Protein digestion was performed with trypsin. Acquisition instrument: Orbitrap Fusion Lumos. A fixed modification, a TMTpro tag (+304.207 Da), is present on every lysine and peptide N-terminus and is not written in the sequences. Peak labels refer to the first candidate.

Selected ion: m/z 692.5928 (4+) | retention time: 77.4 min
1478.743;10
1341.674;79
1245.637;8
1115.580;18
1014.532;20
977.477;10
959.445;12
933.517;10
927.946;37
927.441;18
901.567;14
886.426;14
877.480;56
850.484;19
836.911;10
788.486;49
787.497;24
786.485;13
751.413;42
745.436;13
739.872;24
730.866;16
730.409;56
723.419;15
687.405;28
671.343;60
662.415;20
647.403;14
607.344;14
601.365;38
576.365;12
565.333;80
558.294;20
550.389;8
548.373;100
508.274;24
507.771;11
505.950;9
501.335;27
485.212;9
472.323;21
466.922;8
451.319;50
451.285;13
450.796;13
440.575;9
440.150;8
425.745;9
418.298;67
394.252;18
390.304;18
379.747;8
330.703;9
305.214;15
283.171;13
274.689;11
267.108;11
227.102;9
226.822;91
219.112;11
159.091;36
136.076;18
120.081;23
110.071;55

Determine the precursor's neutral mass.
It is 2766.342 Da, since (m/z − 1.00728) × 4 gives that value.

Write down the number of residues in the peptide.
Number of residues: 19.

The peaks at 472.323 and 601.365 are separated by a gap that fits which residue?
Observed 129.042, residue mass 129.043, matched to glutamate (E).

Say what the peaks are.
m/z 472.323: y4
m/z 601.365: y5
m/z 730.409: y6
m/z 877.480: y7
m/z 1014.532: y8
m/z 507.771: y8²⁺
m/z 1115.580: y9
m/z 558.294: y9²⁺
m/z 1341.674: y11
m/z 671.343: y11²⁺
m/z 1478.743: y12
m/z 739.872: y12²⁺
m/z 959.445: y15²⁺
m/z 418.298: b1
m/z 565.333: b2
m/z 751.413: b3
m/z 850.484: b4
m/z 730.866: y12-H2O²⁺
m/z 927.441: y15-CH4SO²⁺
m/z 501.335: b2-CH4SO
m/z 786.485: b4-CH4SO
m/z 933.517: b5-CH4SO
m/z 390.304: a1
m/z 723.419: a3
m/z 227.102: internal PE
m/z 267.108: internal EH
m/z 440.150: internal M[Oxidation]YE
m/z 110.071: imm. H
m/z 120.081: imm. F
m/z 136.076: imm. Y
m/z 159.091: imm. W
m/z 305.214: whole tag
m/z 927.946: y15-CH4SO²⁺+i

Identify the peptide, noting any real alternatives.
IM[Oxidation]WVM[Oxidation]YEHPETHFEELALR, firm